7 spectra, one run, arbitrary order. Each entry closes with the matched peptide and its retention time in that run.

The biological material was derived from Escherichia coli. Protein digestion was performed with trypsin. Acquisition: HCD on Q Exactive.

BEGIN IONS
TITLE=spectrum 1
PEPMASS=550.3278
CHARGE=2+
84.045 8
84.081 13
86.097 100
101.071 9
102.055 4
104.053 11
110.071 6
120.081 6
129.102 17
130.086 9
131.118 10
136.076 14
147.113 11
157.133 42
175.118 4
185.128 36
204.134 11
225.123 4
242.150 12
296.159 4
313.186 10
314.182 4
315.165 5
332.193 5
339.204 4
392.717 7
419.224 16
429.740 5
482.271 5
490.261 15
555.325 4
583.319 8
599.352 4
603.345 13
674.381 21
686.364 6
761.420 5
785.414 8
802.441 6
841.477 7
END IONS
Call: ALLQALASQGK [confident, 99%]
Fragment ions:
84.045 → Q-NH3 immonium
84.081 → K-NH3 immonium
86.097 → L/I immonium
101.071 → Q immonium
129.102 → y1-H2O
130.086 → y1-NH3
147.113 → y1
157.133 → a2
185.128 → b2
204.134 → y2
242.150 → LQ internal
313.186 → LQA internal
314.182 → y3-H2O
315.165 → y3-NH3
332.193 → y3
392.717 → y8-H2O^2+
419.224 → y4
490.261 → y5
603.345 → y6
674.381 → y7
785.414 → y8-NH3
802.441 → y8
Elution time: 42.9 minutes

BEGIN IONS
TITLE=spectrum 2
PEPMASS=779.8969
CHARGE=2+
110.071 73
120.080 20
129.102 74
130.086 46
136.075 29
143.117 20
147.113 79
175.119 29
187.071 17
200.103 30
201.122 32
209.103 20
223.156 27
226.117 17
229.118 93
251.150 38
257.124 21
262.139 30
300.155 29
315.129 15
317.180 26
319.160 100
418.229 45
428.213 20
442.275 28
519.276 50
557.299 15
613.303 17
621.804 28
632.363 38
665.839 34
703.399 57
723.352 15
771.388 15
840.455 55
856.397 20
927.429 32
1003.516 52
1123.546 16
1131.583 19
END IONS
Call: LDAQQYHALTVGDK [confident, 99%]
Fragment ions:
110.071 → H immonium
129.102 → y1-H2O
130.086 → y1-NH3
136.075 → Y immonium
147.113 → y1
187.071 → DA internal
200.103 → AQ internal
201.122 → a2
209.103 → HA internal
229.118 → b2
257.124 → QQ internal
262.139 → y2
300.155 → b3
315.129 → DAQ internal
319.160 → y3
418.229 → y4
428.213 → b4
519.276 → y5
621.804 → y11-NH3^2+
632.363 → y6
665.839 → y12^2+
703.399 → y7
723.352 → y13^2+
771.388 → p-NH3^2+
840.455 → y8
856.397 → b7
927.429 → b8
1003.516 → y9
1123.546 → b10-H2O
1131.583 → y10
Elution time: 32.6 minutes

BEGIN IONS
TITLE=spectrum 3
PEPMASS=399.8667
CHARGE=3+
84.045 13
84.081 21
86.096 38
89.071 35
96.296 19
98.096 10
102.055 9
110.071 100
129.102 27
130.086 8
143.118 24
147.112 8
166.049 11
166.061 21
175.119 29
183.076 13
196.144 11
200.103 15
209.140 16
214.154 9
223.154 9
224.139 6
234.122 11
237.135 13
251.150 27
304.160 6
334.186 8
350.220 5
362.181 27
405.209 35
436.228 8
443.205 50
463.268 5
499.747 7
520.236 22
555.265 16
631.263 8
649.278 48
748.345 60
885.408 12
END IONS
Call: AQIHVEDTER [confident, 99%]
Fragment ions:
84.045 → E-H2O immonium
86.096 → L/I immonium
102.055 → E immonium
110.071 → H immonium
175.119 → y1
183.076 → b2-NH3
200.103 → b2
209.140 → HV-CO internal
223.154 → IH-CO internal
237.135 → HV internal
251.150 → IH internal
304.160 → y2
350.220 → IHV internal
405.209 → y3
443.205 → y7^2+
499.747 → y8^2+
520.236 → y4
555.265 → y9-NH3^2+
631.263 → y5-H2O
649.278 → y5
748.345 → y6
885.408 → y7
Elution time: 19.0 minutes

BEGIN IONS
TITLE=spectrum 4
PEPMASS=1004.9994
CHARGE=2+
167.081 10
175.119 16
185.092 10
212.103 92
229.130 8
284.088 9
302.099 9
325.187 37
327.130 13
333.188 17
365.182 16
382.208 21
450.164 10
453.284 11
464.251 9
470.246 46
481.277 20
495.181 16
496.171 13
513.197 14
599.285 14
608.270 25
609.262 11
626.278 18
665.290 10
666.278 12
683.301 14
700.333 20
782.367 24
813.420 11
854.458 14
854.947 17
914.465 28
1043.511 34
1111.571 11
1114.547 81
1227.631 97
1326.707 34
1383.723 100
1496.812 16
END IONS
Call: EGDPNLGVIAETLTEHGTR [confident, 99%]
Fragment ions:
175.119 → y1
212.103 → PN internal
284.088 → b3-H2O
302.099 → b3
325.187 → PNL internal
327.130 → DPN internal
333.188 → y3
382.208 → PNLG internal
470.246 → y4
481.277 → PNLGV internal
495.181 → b5-H2O
496.171 → b5-NH3
513.197 → b5
599.285 → y5
608.270 → b6-H2O
626.278 → b6
665.290 → b7-H2O
666.278 → b7-NH3
683.301 → b7
700.333 → y6
782.367 → b8
813.420 → y7
854.458 → y16^2+
914.465 → y8
1043.511 → y9
1114.547 → y10
1227.631 → y11
1326.707 → y12
1383.723 → y13
1496.812 → y14
Elution time: 63.4 minutes

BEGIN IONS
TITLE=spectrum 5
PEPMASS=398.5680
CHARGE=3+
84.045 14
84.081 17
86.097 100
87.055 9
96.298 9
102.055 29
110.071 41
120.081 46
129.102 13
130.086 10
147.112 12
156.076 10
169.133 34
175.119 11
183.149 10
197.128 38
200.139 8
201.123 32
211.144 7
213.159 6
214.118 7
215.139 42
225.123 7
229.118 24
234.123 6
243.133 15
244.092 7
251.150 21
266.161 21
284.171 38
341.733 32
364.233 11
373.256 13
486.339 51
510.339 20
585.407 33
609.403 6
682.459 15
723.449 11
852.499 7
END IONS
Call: VELENVLLHK [confident, 99%]
Fragment ions:
84.045 → E-H2O immonium
84.081 → K-NH3 immonium
86.097 → L/I immonium
87.055 → N immonium
102.055 → E immonium
110.071 → H immonium
129.102 → y1-H2O
130.086 → y1-NH3
147.112 → y1
201.123 → a2
229.118 → b2
266.161 → y2-H2O
284.171 → y2
364.233 → LLH internal
510.339 → y4
609.403 → y5
723.449 → y6
852.499 → y7
Elution time: 44.5 minutes

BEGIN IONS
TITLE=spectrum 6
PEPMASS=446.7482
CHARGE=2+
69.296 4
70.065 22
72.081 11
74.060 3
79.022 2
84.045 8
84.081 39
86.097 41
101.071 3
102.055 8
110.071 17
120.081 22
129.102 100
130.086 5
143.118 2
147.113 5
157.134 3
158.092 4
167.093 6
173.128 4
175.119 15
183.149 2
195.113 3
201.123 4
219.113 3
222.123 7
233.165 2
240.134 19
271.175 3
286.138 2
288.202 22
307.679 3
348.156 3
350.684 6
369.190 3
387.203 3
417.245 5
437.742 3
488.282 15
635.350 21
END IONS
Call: EKFAELR [confident, 99%]
Fragment ions:
84.045 → E-H2O immonium
84.081 → K-NH3 immonium
86.097 → L/I immonium
102.055 → a1
120.081 → F immonium
158.092 → y1-NH3
175.119 → y1
219.113 → FA internal
240.134 → b2-H2O
271.175 → y2-NH3
288.202 → y2
348.156 → FAE internal
350.684 → b6-H2O^2+
387.203 → b3-H2O
417.245 → y3
437.742 → p-H2O^2+
488.282 → y4
635.350 → y5
Elution time: 22.7 minutes

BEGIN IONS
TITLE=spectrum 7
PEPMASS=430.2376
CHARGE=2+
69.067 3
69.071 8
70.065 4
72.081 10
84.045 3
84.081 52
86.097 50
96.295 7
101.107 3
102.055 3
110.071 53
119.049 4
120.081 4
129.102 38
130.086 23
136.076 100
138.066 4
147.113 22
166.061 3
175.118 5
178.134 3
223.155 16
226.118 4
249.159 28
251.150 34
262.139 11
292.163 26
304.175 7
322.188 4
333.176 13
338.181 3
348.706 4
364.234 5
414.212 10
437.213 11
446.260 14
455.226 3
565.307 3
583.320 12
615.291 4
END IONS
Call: YLHLADK [confident, 99%]
Fragment ions:
84.081 → K-NH3 immonium
86.097 → L/I immonium
101.107 → K immonium
110.071 → H immonium
129.102 → y1-H2O
130.086 → y1-NH3
136.076 → Y immonium
147.113 → y1
223.155 → LH-CO internal
249.159 → a2
251.150 → LH internal
262.139 → y2
292.163 → y5^2+
322.188 → HLA internal
333.176 → y3
348.706 → y6^2+
364.234 → LHL internal
414.212 → b3
437.213 → HLAD internal
446.260 → y4
565.307 → y5-H2O
583.320 → y5
Elution time: 22.5 minutes